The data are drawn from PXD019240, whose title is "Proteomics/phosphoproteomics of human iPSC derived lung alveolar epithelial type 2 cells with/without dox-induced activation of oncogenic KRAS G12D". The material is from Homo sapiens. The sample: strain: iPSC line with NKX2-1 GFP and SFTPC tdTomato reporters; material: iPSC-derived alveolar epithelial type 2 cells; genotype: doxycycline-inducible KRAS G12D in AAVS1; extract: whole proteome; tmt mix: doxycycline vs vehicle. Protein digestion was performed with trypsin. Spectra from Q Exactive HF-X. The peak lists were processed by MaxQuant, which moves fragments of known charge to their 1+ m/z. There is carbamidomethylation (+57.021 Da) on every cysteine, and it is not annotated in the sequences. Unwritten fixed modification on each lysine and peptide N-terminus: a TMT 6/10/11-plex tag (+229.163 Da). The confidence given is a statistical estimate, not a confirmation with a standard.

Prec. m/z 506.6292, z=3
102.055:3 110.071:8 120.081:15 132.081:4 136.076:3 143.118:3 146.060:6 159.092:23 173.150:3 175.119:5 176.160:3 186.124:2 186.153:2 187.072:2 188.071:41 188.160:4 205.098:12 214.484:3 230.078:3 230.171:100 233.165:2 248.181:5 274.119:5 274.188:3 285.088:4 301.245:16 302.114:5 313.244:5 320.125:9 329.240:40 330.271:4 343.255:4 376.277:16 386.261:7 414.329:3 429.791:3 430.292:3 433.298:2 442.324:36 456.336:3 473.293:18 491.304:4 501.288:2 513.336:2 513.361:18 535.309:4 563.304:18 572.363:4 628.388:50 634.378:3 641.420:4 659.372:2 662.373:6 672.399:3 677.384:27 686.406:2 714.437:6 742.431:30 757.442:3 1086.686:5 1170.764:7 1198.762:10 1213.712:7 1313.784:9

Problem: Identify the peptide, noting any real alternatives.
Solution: VIADNVKDW [99%]

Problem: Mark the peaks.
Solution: 205.10 y1, 320.13 y2, 677.38 y3, 329.24 b1, 442.32 b2, 513.36 b3, 628.39 b4, 742.43 b5, 1198.76 b7, 1313.78 b8, 302.11 y2-18, 659.37 y3-18, 301.25 a1, 414.33 a2, 714.44 a5, 1170.76 a7, 187.07 internal-AD, 230.08 internal-DN, 473.29 internal-KD, 572.36 internal-VKD, 686.41 internal-DNVK, 159.09 imm. W, 230.17 cleaved tag

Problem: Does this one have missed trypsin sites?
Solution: missed=1; after K7.